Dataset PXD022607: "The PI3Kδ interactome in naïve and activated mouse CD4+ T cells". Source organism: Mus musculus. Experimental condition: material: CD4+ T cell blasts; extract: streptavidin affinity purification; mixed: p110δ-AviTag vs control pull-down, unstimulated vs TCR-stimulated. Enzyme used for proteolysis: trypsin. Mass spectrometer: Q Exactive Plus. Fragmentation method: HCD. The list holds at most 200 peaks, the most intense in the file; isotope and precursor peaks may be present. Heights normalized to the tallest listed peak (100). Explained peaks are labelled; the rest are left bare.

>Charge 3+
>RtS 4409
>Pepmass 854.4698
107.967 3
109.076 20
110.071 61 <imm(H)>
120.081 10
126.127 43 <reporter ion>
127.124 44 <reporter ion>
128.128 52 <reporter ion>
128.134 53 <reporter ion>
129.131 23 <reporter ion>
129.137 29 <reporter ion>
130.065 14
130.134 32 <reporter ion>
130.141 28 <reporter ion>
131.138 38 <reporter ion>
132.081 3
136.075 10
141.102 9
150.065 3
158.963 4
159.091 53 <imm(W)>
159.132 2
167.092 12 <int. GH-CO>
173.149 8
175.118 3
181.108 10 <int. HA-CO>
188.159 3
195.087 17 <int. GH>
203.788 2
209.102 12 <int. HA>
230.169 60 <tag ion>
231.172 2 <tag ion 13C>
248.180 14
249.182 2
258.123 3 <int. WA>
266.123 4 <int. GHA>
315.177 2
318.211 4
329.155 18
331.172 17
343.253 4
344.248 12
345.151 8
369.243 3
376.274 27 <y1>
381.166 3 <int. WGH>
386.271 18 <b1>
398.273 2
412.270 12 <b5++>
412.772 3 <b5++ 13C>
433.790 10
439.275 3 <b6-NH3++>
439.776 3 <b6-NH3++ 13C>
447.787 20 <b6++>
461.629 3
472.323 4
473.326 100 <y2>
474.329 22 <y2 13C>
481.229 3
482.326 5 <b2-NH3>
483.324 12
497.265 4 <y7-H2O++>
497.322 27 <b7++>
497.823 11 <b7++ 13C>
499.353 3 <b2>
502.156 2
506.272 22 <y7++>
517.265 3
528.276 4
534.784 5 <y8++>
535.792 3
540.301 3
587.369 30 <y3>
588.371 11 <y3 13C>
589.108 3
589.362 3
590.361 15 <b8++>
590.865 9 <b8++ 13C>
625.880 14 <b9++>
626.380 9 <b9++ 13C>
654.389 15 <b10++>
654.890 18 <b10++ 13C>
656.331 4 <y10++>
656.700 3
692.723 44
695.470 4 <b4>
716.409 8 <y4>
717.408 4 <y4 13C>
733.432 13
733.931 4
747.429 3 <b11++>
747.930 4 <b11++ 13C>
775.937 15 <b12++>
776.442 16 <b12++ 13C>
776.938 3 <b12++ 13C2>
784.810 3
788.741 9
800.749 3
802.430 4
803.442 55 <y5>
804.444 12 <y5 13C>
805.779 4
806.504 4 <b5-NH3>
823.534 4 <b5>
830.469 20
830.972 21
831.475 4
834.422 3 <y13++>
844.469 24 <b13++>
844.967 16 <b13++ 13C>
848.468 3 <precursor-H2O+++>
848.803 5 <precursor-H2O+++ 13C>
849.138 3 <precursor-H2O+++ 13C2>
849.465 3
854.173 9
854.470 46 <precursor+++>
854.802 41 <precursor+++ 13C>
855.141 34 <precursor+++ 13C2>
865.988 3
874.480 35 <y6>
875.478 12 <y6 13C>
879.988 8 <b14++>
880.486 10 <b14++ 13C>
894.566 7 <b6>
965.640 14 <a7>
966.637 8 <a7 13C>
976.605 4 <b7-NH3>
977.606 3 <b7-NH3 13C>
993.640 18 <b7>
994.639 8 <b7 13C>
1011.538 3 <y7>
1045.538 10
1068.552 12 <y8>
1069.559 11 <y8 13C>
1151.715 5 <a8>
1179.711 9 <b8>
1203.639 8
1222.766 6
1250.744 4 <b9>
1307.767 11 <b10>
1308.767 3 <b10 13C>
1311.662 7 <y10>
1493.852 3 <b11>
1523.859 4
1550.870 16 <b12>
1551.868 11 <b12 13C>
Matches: {"(+229.16)-RIPVQAVWAGWGHASENPK(+229.16)": 0.99}
Formula: C112[13C]8H183N31[15N]2O29
Calculated mass: 2560.4069 Da
Intensity explained: 79%
Backbone bonds with an ion: 17 of 18
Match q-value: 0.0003
Order not fixed by the main ion series: P3-V4